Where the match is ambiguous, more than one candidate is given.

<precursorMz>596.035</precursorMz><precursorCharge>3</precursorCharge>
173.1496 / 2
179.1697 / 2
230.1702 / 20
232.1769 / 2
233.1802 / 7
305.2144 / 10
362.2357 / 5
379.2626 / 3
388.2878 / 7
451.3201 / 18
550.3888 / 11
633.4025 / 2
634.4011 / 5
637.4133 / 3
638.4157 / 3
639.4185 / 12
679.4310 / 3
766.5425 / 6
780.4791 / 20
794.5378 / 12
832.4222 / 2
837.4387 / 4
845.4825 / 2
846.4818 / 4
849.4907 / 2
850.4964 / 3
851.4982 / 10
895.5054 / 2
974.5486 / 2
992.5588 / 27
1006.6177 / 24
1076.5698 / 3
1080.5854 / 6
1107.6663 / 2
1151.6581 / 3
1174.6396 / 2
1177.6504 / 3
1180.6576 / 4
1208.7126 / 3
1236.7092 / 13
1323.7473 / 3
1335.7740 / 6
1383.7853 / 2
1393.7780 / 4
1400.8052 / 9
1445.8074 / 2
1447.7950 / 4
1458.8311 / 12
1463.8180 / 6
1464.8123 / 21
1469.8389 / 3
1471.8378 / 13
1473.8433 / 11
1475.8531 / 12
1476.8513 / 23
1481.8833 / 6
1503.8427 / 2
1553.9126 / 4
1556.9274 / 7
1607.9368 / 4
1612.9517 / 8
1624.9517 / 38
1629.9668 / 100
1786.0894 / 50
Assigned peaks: y1 (451.3201); y2 (550.3888); y3 (679.4310); y4 (780.4791); y5 (895.5054); y6 (992.5588); b1 (362.2357); b2 (794.5378); b4 (1006.6177); b5 (1107.6663); b6 (1236.7092); b7 (1335.7740); y6-H2O (974.5486); a2 (766.5425); a6 (1208.7126); precursor (1786.0894); tag ion (305.2144)
Best candidate: (+304.21)-GK(+304.21)PDTEVK(+304.21) [confident]
Mods: a TMTpro tag on the N-terminus, a TMTpro tag on K2 and a TMTpro tag on K8
Calculated monoisotopic mass: 1785.0818 Da
Share of listed intensity explained: 34%
Bond coverage: 7 of 7
Protein match: acetyl-CoA C-acetyltransferase (ACAT1, A0A9F2R6Q9)
Location: 232-239
Organism: Python bivittatus
Neutral mass: 1785.083 Da
Residues the ladder does not order: none

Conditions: The sample was prepared from Python bivittatus. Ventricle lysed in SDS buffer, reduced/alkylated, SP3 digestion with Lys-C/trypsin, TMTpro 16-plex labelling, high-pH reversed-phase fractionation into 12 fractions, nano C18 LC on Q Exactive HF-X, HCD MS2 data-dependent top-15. Conditions of this sample: material: heart ventricle tissue; mixed: pooled feeding timepoints (TMT multiplex). Protein cleavage by trypsin. Source instrument: Q Exactive HF-X. Fragment m/z values are singly charged equivalents where a charge could be assigned, and as recorded otherwise.